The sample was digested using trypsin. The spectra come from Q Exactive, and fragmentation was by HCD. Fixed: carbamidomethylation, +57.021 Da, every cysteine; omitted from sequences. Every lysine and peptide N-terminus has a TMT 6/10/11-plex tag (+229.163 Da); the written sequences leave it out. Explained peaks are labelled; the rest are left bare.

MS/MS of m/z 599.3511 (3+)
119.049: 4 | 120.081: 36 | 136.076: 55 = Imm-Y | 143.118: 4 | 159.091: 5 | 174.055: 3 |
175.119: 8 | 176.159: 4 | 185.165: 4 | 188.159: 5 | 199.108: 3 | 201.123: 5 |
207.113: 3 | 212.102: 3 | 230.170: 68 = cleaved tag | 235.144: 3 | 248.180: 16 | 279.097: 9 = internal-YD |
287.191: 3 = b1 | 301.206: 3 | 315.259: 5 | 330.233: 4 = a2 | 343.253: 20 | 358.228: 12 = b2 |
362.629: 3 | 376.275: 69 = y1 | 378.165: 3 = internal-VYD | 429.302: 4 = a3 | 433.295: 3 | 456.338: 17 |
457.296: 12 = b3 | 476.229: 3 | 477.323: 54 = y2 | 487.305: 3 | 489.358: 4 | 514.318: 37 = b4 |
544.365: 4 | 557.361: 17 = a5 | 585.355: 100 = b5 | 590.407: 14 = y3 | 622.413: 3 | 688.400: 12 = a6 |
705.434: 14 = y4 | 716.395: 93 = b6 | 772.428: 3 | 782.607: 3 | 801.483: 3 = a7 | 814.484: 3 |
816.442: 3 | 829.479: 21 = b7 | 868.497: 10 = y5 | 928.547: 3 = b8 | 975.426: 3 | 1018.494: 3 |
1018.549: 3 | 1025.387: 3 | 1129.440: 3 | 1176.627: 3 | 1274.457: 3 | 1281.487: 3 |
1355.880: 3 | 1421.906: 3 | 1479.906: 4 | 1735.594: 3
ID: GAVGAMLVYDITK
Confidence: very strong, 99%
Monoisotopic mass: 1795.0319 Da | Bonds covered: 12 of 12 | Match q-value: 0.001 | Neutral mass: 1795.031 Da